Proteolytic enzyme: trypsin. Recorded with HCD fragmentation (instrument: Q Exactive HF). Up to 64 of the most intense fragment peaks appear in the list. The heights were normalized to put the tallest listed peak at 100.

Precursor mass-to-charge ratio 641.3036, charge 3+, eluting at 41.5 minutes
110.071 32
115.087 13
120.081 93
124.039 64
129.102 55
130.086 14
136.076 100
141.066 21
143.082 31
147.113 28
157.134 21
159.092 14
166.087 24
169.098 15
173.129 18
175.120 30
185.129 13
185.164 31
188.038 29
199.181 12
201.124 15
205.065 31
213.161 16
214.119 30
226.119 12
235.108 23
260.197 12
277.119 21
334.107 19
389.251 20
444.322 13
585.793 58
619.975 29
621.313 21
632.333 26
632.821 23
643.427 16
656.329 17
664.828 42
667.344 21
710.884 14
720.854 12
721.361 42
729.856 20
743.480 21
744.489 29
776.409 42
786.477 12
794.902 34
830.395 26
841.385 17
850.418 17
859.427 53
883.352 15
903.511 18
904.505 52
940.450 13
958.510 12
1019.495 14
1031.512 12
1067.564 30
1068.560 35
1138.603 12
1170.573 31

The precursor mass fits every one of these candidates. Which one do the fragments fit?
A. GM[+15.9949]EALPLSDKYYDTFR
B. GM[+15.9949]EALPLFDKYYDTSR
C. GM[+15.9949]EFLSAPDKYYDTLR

Candidate C.

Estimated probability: 99%
Explained peaks: 120.081 imm(F); 136.076 imm(Y); 141.066 b2-CH4SO+; 175.120 y1+; 205.065 b2+; 334.107 b3+; 389.251 y3+; 585.793 y9++; 619.975 prec-CH4SO+++; 621.313 y10++; 664.828 y11++; 667.344 y5+; 721.361 y12++; 794.902 y13++; 830.395 y6+; 850.418 y14-H2O++; 859.427 y14++; 958.510 y7+; 1170.573 y9+